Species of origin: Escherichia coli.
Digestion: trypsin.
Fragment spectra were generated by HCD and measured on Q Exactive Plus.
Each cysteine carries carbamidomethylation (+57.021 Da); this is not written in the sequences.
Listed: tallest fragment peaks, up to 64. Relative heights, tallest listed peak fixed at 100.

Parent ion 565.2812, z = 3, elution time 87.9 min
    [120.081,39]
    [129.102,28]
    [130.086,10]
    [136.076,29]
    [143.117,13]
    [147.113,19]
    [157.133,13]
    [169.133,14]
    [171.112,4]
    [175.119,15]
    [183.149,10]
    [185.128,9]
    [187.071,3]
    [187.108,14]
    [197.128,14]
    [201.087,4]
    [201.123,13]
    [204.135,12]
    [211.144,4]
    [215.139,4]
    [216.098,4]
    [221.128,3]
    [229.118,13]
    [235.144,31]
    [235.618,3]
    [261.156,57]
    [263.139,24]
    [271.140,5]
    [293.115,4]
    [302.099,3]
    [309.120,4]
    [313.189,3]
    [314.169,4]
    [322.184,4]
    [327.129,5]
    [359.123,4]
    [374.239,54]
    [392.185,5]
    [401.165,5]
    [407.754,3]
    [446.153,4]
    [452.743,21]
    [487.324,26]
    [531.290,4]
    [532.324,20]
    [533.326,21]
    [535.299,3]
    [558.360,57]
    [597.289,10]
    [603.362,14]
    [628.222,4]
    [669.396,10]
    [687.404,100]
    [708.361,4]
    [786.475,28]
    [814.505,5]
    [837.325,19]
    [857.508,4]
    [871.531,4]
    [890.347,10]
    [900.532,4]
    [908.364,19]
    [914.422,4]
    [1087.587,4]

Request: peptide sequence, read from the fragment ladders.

With a charge of 3+, the precursor at m/z 565.2812 amounts to 1692.822 Da as a neutral molecule.

y series, read from the C-terminus, starting from water plus a proton (19.018):
y1 147.113: +128.095 = K
y2 204.135: +57.022 = G
y3 261.156: +57.021 = G
y4 374.239: +113.083 = L/I
y5 487.324: +113.085 = L/I
y6 558.360: +71.036 = A
y7 687.404: +129.044 = E
y8 786.475: +99.071 = V
y9 857.508: +71.033 = A
Mass difference, last y ion to MH+: 836.32 = a gap that this step does not resolve

Start at 1.007 (a proton) and follow the b series from the N-terminus:
b2 263.139: +262.132 = maybe V + Y; order not shown
b3 392.185: +129.046 = E
b? 837.325: +445.140 = a gap that this step does not resolve
b? 908.364: +71.039 = A

These singly charged ions give only part of the sequence: [262.132]E[445.140]AVEALLGGK. L stands for leucine or isoleucine, which have the same mass.

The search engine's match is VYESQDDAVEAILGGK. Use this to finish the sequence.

VY accounts for the 262.132 gap (calc. 262.132).
SQDD accounts for the 445.140 gap (calc. 445.144).
Peptide mass: 1692.821 Da (calculated).

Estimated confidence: confident, 99%
Peak labels: 129.102: y1-H2O, 130.086: y1-NH3, 136.076: immonium Y, 143.117: int AV-CO, 147.113: y1, 157.133: int AI-CO, 171.112: int AV, 185.128: int AI, 187.071: int DA, 187.108: y2-NH3, 201.087: int EA, 201.123: int VE-CO, 204.135: y2, 216.098: int SQ, 229.118: int VE, 235.144: a2, 261.156: y3, 263.139: b2, 293.115: int YE, 302.099: int DDA, 314.169: int EAI, 359.123: int QDD, 374.239: y4, 392.185: b3, 401.165: int DDAV, 446.153: int SQDD, 487.324: y5, 558.360: y6, 669.396: y7-H2O, 687.404: y7, 786.475: y8, 837.325: b7, 857.508: y9, 890.347: b8-H2O, 908.364: b8